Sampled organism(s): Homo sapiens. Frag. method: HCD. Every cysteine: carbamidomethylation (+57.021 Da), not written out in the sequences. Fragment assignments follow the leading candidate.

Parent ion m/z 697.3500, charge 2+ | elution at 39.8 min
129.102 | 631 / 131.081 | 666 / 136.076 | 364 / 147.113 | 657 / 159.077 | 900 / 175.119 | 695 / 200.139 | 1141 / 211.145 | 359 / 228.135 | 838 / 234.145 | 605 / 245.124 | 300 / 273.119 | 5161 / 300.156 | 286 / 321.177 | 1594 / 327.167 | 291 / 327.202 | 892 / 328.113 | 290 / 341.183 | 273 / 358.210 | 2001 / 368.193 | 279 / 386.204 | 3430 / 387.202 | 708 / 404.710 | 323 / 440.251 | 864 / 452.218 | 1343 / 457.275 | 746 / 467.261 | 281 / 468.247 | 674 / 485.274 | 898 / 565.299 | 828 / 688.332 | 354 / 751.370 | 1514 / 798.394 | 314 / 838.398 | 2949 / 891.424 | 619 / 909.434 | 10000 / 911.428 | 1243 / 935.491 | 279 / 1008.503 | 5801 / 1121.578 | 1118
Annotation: 147.113 (y(1) +K), 234.145 (y(2) +S), 321.177 (y(3) +S), 452.218 (y(4) +M), 565.299 (y(5) +L), 751.370 (y(7) +GE), 838.398 (y(8) +S), 909.434 (y(9) +A), 1008.503 (y(10) +V), 1121.578 (y(11) +L), 159.077 (b(2) +SA), 273.119 (b(3) +N), 386.204 (b(4) +L), 485.274 (b(5) +V), 129.102 (y(1)-H2O), 891.424 (y(9)-H2O), 368.193 (b(4)-H2O), 467.261 (b(5)-H2O), 468.247 (b(5)-NH3), 131.081 (a(2)), 245.124 (a(3)), 358.210 (a(4)), 457.275 (a(5)), 200.139 (internal-NL-CO), 228.135 (internal-NL), 300.156 (internal-GEL), 327.202 (internal-NLV)
Putative IDs:
* SANLVASGELMSSK, probability 0.99
Modifications: none
Chemical formula: C57H100N16O22S
Theoretical neutral mass: 1392.6919 Da
Precursor mass error: -4.6 ppm
Cleavages seen: 11 of 13
Source protein: U5 small nuclear ribonucleoprotein 200 kDa helicase (SNRNP200, O75643)
Species: Homo sapiens
Order taken from the database: S1-A2, G8-E9